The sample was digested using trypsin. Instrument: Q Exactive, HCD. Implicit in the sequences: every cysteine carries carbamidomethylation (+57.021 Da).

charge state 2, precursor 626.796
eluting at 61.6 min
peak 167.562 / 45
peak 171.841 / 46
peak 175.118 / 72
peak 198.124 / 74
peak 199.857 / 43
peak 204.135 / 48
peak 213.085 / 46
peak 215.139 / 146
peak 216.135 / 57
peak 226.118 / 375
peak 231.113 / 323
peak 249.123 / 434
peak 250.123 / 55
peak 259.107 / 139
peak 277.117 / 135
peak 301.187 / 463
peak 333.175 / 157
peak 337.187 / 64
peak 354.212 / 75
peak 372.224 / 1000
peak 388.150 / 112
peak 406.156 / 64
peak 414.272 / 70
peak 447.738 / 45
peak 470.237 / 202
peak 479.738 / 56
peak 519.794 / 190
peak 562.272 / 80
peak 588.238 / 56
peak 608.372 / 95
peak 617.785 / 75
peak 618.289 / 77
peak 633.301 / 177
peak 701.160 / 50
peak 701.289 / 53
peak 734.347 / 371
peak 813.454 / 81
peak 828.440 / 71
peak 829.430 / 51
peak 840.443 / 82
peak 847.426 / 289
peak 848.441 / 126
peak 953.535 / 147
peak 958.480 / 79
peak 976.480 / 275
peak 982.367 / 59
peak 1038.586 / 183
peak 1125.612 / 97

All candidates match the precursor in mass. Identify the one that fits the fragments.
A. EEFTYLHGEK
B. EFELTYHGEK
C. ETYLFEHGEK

EFELTYHGEK, option B. Number of matched b and y ions: 5 for A, 9 for B and 3 for C.

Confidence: 0.99
Fragment annotation: a2 249.123, y6 734.347, y7 847.426, y8 976.480, y4 470.237, y5 633.301, y3 333.175, b2-H2O 259.107, b2 277.117, b3-H2O 388.150, y9(2+) 562.272, y8-H2O 958.480, parent-NH3(2+) 618.289, parent-H2O(2+) 617.785, b3 406.156, y8-H2O(2+) 479.738, y7-H2O 829.430